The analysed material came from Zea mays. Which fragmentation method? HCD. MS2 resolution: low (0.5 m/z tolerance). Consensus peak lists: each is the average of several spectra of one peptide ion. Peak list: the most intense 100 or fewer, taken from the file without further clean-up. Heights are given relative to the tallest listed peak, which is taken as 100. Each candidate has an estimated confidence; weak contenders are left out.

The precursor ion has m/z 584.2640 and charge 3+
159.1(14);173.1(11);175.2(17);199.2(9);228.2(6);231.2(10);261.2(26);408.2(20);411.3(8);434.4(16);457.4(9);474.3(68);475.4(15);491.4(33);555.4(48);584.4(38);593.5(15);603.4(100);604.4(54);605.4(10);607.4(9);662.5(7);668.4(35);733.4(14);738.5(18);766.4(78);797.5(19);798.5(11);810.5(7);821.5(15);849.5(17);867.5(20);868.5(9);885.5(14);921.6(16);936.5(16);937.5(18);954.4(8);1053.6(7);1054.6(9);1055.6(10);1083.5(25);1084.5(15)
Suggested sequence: RAMDEYTSEIFM(ox)GGK
Estimated confidence: very high, 99%
Mods: oxidation on M12; Elemental formula: C74H115N19O26S2; Intensity explained: 57%; Bond coverage: 10 of 14; Organism: Zea mays
Identified fragments: 228.2 is b2 | 261.2 is y3 | 408.2 is y4 | 434.4 is b7++ | 474.3 is b4 | 475.4 is b4 isotope | 555.4 is y5 | 603.4 is b5 | 668.4 is y6 | 766.4 is b6 | 797.5 is y7 | 798.5 is y7 isotope | 867.5 is b7 or y8-NH3 | 936.5 is b8-H2O | 954.4 is b8 | 1083.5 is b9 | 1084.5 is b9 isotope